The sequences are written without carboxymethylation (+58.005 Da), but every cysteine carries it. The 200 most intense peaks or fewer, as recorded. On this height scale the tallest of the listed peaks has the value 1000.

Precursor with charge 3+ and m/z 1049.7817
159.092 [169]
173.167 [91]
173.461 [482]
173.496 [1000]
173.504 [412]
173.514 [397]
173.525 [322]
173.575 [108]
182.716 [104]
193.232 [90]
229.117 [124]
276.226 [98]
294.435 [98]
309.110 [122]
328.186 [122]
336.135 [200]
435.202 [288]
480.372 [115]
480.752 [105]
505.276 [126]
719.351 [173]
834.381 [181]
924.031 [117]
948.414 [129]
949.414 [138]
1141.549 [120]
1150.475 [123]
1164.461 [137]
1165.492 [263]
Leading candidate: VEVLYQGSWGTVCDDSWDTNDANVVCR (confidence 90%)
Mods: only the fixed ones
Mass error: -0.0 ppm
Bonds covered: 7 of 26
Identified fragments: imm. W = 159.09; b2 = 229.12; b3 = 328.19; y2 = 336.14; y3 = 435.20; y6 = 719.35; y7 = 834.38; y8 = 948.41; y8 isotope = 949.41

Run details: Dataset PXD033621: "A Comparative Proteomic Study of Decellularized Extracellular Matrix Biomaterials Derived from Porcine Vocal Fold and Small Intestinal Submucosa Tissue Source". The sample material stems from Sus scrofa. Experimental condition: material: vocal fold; treatment: decellularized. Digestion: trypsin. Acquisition was done on Orbitrap Fusion.